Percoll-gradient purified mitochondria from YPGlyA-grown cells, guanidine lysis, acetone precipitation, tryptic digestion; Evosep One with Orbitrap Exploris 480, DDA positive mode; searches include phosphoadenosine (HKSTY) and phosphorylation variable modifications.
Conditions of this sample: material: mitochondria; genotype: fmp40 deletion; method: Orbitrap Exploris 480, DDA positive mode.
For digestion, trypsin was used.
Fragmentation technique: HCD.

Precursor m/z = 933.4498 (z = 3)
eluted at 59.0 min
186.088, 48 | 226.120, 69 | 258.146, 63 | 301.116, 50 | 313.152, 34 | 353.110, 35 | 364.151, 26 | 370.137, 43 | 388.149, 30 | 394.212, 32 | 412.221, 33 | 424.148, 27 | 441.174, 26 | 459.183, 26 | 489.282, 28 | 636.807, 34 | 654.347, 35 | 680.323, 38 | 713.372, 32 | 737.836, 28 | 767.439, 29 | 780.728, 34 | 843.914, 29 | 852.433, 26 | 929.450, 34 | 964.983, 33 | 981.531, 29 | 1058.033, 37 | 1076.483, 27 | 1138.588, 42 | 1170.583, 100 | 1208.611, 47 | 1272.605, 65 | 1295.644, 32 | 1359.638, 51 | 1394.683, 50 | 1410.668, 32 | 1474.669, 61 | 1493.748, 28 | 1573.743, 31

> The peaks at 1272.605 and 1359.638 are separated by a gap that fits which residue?
Peak-to-peak difference 87.033; matches serine (S), residue mass 87.032.

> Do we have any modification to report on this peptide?
Yes: oxidation on M18.

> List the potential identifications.
- ANDSAPQSVLELVDSPVM(ox)SESHTVNR (very high)

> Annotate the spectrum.
1170.58 is y21^2+, 226.12 is internal PQ, 1272.61 is y11, 1474.67 is y13, 1359.64 is y12, 301.12 is b3, 186.09 is b2, 1208.61 is y11-64, 370.14 is b4-18, 1138.59 is y21-64^2+, 680.32 is y12^2+, 1058.03 is y19^2+, 654.35 is internal PQSVLE, 636.81 is y11^2+, 929.45 is y8, 313.15 is internal PQS, 412.22 is internal PQSV, 964.98 is y17^2+, 1410.67 is y13-64, 713.37 is y6, 1295.64 is y12-64, 1573.74 is y14, 388.15 is b4, 843.91 is y15^2+, 489.28 is y4, 737.84 is y13^2+, 1076.48 is y9, 441.17 is b5-18, 459.18 is b5

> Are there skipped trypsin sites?
Zero.

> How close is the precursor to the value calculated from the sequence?
Since the calculated m/z is 933.4469, the error works out to +3.1 ppm.

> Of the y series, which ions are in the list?
y4, y6, y8, y9, y11, y12, y13, y14, y15, y17, y19 and y21.

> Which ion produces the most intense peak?
m/z 1170.583: y21^2+, the last 21 residues (PQSVLELVDSPVMSESHTVNR), charge 2+.